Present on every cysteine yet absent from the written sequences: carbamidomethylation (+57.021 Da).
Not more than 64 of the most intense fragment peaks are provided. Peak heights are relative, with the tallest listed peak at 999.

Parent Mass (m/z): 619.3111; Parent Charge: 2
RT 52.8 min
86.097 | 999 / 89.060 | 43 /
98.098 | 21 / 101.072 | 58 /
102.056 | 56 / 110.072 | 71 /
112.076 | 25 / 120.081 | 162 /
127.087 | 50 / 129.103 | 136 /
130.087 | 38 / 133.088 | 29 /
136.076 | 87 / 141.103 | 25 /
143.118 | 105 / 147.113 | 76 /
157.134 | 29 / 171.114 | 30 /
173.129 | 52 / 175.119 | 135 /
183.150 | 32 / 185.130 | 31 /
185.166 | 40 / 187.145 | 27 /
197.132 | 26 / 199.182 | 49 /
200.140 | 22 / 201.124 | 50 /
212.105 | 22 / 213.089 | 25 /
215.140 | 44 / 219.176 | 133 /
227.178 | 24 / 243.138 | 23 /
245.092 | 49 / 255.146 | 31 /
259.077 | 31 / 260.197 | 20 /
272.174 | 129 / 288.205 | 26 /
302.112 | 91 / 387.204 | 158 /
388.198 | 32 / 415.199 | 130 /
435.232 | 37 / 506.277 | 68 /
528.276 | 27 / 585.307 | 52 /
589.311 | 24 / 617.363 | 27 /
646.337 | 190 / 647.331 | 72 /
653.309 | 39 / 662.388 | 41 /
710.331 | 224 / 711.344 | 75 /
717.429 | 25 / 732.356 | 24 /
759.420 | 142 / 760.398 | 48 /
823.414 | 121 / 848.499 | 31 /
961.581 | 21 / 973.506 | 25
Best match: FD[-18.0106]GILGM[+15.9949]AYPR (probable)
Elemental formula: C57H84N14O15S
Calculated monoisotopic mass: 1236.5961 Da
Precursor error: +9.3 ppm
Share of listed intensity explained: 63%
Backbone bonds with an ion: 9 of 10
Protein's organism: Homo sapiens
Observed mass: 1236.608 Da
Matched peaks:
mz,ion
175.119,y1
272.174,y2
435.232,y3
506.277,y4
653.309,y5
710.331,y6
823.414,y7
245.092,b2
302.112,b3
415.199,b4
528.276,b5
585.307,b6
255.146,y2-NH3
589.311,y5-CH4SO
646.337,y6-CH4SO
759.420,y7-CH4SO
387.204,a4
143.118,internal-GI-CO
171.114,internal-GI
86.097,immonium L/I
120.081,immonium F
136.076,immonium Y

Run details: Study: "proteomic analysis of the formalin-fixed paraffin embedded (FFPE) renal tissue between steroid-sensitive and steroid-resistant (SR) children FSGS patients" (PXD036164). Organism of origin: Homo sapiens. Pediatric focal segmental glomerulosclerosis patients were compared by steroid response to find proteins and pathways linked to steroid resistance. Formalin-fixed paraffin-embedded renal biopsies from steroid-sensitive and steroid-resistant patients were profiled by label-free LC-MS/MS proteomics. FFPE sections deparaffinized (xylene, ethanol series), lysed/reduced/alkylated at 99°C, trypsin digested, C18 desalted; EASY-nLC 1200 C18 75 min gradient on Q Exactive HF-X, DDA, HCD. Recorded for this sample: material: kidney biopsy, formalin-fixed paraffin-embedded; clinical group: focal segmental glomerulosclerosis (children). The protease here was trypsin. The data were collected using HCD fragmentation.